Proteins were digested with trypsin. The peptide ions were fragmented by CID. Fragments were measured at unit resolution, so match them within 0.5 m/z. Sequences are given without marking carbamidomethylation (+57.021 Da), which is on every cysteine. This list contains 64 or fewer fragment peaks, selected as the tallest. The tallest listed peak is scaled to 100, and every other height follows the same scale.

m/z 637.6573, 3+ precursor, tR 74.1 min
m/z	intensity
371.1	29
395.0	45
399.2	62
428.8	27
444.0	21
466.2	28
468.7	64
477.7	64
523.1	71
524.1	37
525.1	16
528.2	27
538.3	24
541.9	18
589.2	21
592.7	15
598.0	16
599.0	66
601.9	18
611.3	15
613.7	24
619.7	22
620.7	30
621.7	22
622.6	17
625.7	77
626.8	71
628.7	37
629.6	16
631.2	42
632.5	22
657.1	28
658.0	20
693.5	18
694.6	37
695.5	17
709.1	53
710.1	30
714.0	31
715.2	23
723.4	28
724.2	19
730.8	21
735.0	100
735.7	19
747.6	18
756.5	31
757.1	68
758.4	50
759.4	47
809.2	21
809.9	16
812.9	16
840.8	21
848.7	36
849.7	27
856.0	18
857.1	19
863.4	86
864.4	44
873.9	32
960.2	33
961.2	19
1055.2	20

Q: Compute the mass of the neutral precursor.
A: Using (m/z − 1.00728) × 3, the mass is 1909.950 Da.

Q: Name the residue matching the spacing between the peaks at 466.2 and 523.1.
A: The separation is 56.9, consistent with glycine (G) at residue mass 57.0.

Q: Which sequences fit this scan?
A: ITAIPATEEEFWGATFK
Reliability: 99%
Also possible: none in contention

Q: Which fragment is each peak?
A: 395.0 = y3, 399.2 = b8 2+ or b4, 428.8 = y7 2+, 466.2 = y4, 523.1 = y5, 528.2 = b10 2+, 601.9 = b11 2+, 694.6 = b12 2+, 709.1 = y6, 710.1 = y6 13C, 723.4 = b13 2+, 757.1 = y13 2+, 809.2 = b15 2+, 848.7 = y15 2+, 873.9 = b16-H2O 2+, 1055.2 = b10